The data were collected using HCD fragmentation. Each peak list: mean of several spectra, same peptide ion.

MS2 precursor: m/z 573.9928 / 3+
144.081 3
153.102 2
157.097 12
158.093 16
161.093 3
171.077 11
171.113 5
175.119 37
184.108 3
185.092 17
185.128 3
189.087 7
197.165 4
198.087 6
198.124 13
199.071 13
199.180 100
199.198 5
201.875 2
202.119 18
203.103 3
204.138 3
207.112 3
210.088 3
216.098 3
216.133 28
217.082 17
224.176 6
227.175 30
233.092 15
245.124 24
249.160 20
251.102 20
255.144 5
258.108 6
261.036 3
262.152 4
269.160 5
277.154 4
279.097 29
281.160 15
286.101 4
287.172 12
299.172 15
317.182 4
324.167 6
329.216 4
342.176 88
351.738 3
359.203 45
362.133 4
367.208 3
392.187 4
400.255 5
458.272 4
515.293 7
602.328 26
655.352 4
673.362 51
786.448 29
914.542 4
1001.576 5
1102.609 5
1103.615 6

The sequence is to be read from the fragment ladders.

The precursor appears at m/z 573.9928 with charge 3+; its neutral mass is 1718.957 Da.

y ladder as read from the C-terminus, with water plus a proton (19.018) as the base:
y1 175.119: +156.101 = R
y2 262.152: +87.033 = S
y3 359.203: +97.051 = P
y4 458.272: +99.069 = V
y5 515.293: +57.021 = G
y6 602.328: +87.035 = S
y7 673.362: +71.034 = A
y8 786.448: +113.086 = L/I
y9 914.542: +128.094 = K
y10 1001.576: +87.034 = S
Final y -> MH+: 718.39 = a gap that this step does not resolve

Putting the steps together: [718.39]SKLASGVPSR. This is not a full sequence. Leu and Ile weigh the same, so both are written L.

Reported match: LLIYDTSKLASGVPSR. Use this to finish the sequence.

LLIYDT accounts for the 718.39 gap (calc. 718.390).
Its calculated mass is 1718.957 Da, and the precursor gives 1718.957.

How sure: confident, 99%
Fragment matches:
- y1, 175.119
- y2, 262.152
- y3, 359.203
- y4, 458.272
- y5, 515.293
- y6, 602.328
- y7, 673.362
- y8, 786.448
- y9, 914.542
- y10, 1001.576
- b2, 227.175
- y1-NH3, 158.093
- y2-NH3, 245.124
- y3-NH3, 342.176
- y7-H2O, 655.352
- a2, 199.180
- internal-GV, 157.097
- internal-TS-CO, 161.093
- internal-TS-H2O, 171.077
- internal-PS, 185.092
- internal-LA, 185.128
- internal-TS, 189.087
- internal-ASG-H2O, 198.087
- internal-SK-H2O, 198.124
- internal-DT-H2O, 199.071
- internal-ASG, 216.098
- internal-SK, 216.133
- internal-DT, 217.082
- internal-IY-CO, 249.160
- internal-YD-CO, 251.102
- internal-IY, 277.154
- internal-YD, 279.097
- internal-TSK-H2O, 299.172
- internal-TSK, 317.182
- internal-SKL, 329.216
- internal-IYD, 392.187
- internal-SKLA, 400.255